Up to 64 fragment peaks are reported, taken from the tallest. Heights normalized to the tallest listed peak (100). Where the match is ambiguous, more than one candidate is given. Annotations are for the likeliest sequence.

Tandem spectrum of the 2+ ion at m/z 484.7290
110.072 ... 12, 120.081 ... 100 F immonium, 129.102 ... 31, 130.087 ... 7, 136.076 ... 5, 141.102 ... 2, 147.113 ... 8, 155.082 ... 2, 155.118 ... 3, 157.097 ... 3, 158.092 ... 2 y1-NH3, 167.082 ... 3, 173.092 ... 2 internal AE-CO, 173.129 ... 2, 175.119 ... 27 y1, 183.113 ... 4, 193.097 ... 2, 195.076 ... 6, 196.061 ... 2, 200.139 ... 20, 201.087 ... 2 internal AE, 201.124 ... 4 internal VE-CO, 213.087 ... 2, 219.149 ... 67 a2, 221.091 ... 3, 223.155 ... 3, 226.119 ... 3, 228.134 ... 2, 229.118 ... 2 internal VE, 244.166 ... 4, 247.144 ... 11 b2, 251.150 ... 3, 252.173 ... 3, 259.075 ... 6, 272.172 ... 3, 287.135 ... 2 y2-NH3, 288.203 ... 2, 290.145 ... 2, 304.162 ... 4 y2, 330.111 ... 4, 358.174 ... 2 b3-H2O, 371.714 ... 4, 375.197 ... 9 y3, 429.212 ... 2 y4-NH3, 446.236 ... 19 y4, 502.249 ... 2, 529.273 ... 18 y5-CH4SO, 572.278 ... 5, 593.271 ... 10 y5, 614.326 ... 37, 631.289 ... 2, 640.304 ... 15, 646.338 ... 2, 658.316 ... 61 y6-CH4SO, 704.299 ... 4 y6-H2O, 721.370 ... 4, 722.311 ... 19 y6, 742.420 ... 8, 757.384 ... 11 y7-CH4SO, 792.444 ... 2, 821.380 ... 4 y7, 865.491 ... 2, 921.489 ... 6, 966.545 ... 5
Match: FVEM(ox)AAER
Chance of being right: 99%
Not ruled out: -
PTMs: oxidation on M4; Molecular formula: C41H65N11O14S; Theoretical neutral mass: 967.4433 Da; Error: +0.1 ppm; Matched intensity: 61%; Backbone bonds with an ion: 7 of 7; Species: Spodoptera frugiperda

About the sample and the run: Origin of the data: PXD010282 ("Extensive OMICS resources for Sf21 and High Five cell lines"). Organisms in this study: Spodoptera frugiperda and Trichoplusia ni. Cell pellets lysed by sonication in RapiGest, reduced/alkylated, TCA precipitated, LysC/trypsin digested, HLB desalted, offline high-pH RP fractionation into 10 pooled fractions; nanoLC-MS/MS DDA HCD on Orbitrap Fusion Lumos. Experimental condition: strain: Sf21; material: cells; extract: tryptic peptides, high pH reversed-phase prefractionated; method: MaxQuant Andromeda peak list, HCD FTMS. The proteins underwent trypsin digestion. Fragment m/z values are singly charged equivalents where a charge could be assigned, and as recorded otherwise.